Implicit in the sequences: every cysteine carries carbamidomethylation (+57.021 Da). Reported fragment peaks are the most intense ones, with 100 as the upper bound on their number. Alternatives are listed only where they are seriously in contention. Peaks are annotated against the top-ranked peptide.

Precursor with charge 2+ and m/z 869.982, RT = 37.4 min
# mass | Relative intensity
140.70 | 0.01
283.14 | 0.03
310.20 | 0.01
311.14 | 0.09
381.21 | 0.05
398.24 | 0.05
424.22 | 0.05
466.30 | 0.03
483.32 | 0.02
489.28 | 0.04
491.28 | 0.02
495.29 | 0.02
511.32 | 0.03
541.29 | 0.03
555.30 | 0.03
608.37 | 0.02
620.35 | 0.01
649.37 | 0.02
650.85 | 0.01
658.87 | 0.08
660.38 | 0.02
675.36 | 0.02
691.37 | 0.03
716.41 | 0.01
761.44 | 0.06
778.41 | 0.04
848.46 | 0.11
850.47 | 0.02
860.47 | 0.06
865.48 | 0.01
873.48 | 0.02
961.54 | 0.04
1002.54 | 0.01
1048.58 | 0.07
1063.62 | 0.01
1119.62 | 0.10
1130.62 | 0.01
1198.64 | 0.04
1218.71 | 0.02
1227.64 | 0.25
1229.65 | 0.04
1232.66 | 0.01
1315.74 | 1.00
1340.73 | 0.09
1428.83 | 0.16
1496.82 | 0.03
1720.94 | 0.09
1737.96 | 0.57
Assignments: 761.44 = y7, 848.46 = y8 +S, 961.54 = y9 +L, 1048.58 = y10 +S, 1119.62 = y11 +A, 1218.71 = y12 +V, 1315.74 = y13 +P, 1428.83 = y14 +I, 311.14 = b2 +FY, 424.22 = b3 +I, 620.35 = b5 +PV, 691.37 = b6 +A, 778.41 = b7 +S, 649.37 = y13-H2O^2+, 873.48 = b8-H2O
Best hit: FYIPVASLSPTTTLTK
Estimated confidence: firm, 99%
Mods: none
Elemental formula: C82H131N17O24
Theoretical neutral mass: 1737.9553 Da
Matched intensity: 51%
Bonds covered: 8 of 15
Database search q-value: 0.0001
Residues whose order the peaks leave open: F1-Y2, P10-K16

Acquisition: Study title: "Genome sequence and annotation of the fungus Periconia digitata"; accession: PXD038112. Sample from Periconia digitata. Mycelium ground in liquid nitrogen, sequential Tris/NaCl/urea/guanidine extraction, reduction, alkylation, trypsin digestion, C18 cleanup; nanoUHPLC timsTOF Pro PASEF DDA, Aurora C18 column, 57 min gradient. Experimental condition: strain: Y3 (CNCM I-4278); material: mycelium. Digestion of the proteins employed trypsin. The mass spectrometer was timsTOF Pro.